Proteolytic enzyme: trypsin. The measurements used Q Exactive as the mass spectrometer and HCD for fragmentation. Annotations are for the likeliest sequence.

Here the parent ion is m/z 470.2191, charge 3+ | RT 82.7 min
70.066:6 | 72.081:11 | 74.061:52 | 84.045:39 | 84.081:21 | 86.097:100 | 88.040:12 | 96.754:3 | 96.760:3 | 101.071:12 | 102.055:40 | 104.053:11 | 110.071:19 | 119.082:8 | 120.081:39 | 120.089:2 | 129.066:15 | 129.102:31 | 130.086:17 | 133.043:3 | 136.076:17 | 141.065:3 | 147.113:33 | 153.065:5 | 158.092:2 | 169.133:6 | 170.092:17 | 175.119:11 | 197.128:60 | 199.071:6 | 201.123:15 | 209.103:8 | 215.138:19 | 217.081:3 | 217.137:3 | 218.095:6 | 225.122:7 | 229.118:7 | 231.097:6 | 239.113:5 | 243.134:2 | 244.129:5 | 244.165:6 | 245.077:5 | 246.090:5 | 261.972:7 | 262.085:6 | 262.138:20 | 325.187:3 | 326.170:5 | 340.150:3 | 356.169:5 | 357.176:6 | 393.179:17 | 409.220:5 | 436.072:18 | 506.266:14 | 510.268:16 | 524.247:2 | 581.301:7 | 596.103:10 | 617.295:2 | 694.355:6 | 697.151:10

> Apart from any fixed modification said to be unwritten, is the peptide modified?
No modifications to list.

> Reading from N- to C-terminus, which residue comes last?
Lysine, symbol K.

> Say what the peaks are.
- 147.11: y1
- 74.06: y1^2
- 262.14: y2
- 393.18: y3
- 506.27: y4
- 356.17: b3
- 229.12: b4^2
- 129.10: y1-18
- 130.09: y1-17
- 244.13: y2-18
- 617.30: y5-18
- 84.05: immonium E-18
- 84.08: immonium K-17
- 86.10: immonium L/I
- 88.04: immonium D
- 102.06: immonium E
- 104.05: immonium M
- 110.07: immonium H
- 120.08: immonium F

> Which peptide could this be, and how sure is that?
FAHTSETELMDK
Confidence: 99%

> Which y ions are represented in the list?
y1, y2, y3 and y4.